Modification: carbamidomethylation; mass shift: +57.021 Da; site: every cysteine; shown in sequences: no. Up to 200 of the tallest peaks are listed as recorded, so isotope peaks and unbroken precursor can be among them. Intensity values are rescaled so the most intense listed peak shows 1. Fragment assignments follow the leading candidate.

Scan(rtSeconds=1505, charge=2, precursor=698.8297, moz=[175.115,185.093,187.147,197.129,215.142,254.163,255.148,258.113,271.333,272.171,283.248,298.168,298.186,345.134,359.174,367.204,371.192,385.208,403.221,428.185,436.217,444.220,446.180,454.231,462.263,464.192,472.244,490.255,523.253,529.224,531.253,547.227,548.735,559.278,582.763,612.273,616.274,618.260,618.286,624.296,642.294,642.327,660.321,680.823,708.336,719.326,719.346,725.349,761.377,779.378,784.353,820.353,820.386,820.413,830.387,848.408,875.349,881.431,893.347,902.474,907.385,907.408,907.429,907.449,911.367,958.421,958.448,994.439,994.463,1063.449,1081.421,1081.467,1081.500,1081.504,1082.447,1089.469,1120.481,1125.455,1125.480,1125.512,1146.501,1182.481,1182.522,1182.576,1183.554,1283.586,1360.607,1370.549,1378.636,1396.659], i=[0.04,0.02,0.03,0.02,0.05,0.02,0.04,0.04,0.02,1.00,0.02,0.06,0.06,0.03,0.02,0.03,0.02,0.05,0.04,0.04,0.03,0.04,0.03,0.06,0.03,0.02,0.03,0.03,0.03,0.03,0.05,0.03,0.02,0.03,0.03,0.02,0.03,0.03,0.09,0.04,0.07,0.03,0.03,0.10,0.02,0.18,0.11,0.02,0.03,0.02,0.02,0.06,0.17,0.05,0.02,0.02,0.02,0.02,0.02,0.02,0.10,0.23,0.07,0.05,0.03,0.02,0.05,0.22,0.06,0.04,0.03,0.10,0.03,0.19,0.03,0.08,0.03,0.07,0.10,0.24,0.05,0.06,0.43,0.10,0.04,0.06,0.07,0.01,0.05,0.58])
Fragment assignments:
272.171 y2
444.220 y4
531.253 y5
618.286 y6
719.326 y7
820.386 y8
907.408 y9
994.439 y10
1081.467 y11
1182.522 y12
1283.586 y13
642.294 y13^2+
215.142 b2
403.221 b4
490.255 b5
779.378 b8
1125.480 b12
254.163 y2-18
255.148 y2-17
1063.449 y11-18
582.763 y12-18^2+
197.129 b2-18
385.208 b4-18
472.244 b5-18
559.278 b6-18
660.321 b7-18
761.377 b8-18
848.408 b9-18
187.147 a2
1396.659 precursor
Sequence: ITTSSSTTSSGDPR (99%)
Modifications: none | Formula: C54H93N17O26 | Monoisotopic mass: 1395.6478 Da | Bond coverage: 11 of 13 | From protein: Major egg antigen (D915_002155, A0A2H1CPB2) | Location: 186-199 | Taxon: Fasciola hepatica | Precursor neutral mass: 1395.645 Da | Order taken from the database: G11-D12, P13-R14

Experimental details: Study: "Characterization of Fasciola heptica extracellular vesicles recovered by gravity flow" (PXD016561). Species: Fasciola hepatica. Recorded for this sample: material: extracellular vesicles from excretory-secretory products; time: adult stage, 5 h culture; extract: gravity flow dialysis isolation. Enzyme: trypsin.